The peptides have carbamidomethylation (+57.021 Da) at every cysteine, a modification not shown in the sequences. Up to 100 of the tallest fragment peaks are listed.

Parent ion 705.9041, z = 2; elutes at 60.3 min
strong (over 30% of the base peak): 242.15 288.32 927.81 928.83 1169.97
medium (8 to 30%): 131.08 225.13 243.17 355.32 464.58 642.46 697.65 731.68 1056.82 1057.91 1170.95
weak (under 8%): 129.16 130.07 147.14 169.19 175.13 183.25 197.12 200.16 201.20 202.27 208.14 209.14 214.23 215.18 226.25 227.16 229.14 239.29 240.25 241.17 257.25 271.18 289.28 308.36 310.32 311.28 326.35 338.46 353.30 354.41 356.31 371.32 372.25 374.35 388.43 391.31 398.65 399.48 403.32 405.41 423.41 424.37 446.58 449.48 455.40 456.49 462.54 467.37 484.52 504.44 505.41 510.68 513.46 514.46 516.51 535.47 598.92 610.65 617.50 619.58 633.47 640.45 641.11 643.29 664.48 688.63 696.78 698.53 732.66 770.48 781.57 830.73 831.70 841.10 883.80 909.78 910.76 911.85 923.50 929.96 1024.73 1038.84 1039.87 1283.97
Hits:
* LQLEPVNITDLR | almost certain
Precursor error: +4.1 ppm; Measured neutral mass: 1409.794 Da; Residues the ladder does not order: L1-Q2, L11-R12
Annotation: 214.23: a2+, 225.13: b2-NH3+, 242.15: b2+, 288.32: y2+, 338.46: b3-NH3+, 355.32: b3+, 356.31: b3+ iso1, 403.32: y3+, 456.49: a4+, 464.58: y8++, 484.52: b4+, 504.44: y4+, 505.41: y4+ iso1, 617.50: y5+, 731.68: y6+, 732.66: y6+ iso1, 830.73: y7+, 831.70: y7+ iso1, 909.78: y8-H2O+, 910.76: y8-NH3+, 911.85: y8-NH3+ iso1, 927.81: y8+, 928.83: y8+ iso1, 1038.84: y9-H2O+, 1056.82: y9+, 1057.91: y9+ iso1, 1169.97: y10+, 1170.95: y10+ iso1

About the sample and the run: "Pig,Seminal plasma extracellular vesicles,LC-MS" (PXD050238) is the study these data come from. The biological source of the sample is Sus scrofa domesticus. Recorded for this sample: strain: Yorkshire; material: seminal plasma extracellular vesicles; extract: ultracentrifugation-isolated vesicles, urea lysis, FASP trypsin digest. Enzyme: trypsin. Instrument: Orbitrap Fusion; fragmentation: HCD. Fragment masses are of low resolution, good to about 0.5 m/z.